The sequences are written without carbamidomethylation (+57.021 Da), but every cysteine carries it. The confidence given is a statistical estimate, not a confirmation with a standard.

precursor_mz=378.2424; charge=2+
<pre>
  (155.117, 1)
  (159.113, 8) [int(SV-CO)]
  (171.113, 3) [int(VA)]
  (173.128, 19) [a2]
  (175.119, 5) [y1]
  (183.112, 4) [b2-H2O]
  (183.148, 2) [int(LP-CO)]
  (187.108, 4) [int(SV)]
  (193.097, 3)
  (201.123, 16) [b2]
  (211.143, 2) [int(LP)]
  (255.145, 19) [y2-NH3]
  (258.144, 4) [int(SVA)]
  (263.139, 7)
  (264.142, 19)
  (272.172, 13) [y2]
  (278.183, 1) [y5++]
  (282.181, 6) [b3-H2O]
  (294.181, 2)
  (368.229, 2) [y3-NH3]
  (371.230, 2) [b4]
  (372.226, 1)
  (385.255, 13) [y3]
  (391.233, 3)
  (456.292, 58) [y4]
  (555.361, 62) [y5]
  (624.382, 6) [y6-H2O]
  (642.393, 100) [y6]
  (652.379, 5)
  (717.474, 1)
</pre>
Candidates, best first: {"ISVALPR": "99%"}
Mods: none
Formula: C34H62N10O9
Explained intensity: 89%
Bonds covered: 6 of 6
From protein: Large ribosomal subunit protein uL5 (rplE, O67568)
Organism: Aquifex aeolicus
Peptide ends: one end was not made by the enzyme

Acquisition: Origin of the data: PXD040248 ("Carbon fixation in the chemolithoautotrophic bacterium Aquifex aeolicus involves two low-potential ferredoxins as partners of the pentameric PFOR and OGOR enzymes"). Sample source (organism): Aquifex aeolicus. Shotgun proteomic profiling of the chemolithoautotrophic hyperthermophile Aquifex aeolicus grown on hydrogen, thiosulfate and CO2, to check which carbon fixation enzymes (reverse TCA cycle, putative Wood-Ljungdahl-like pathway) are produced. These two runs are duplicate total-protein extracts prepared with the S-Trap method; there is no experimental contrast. Recorded for this sample: strain: VF5; material: cells; medium: SME mineral medium with thiosulfate under H2/CO2; time: late exponential phase; extract: total protein extract (5% SDS), S-Trap digestion. Digestion: trypsin. MS/MS on Q Exactive, fragmentation by HCD.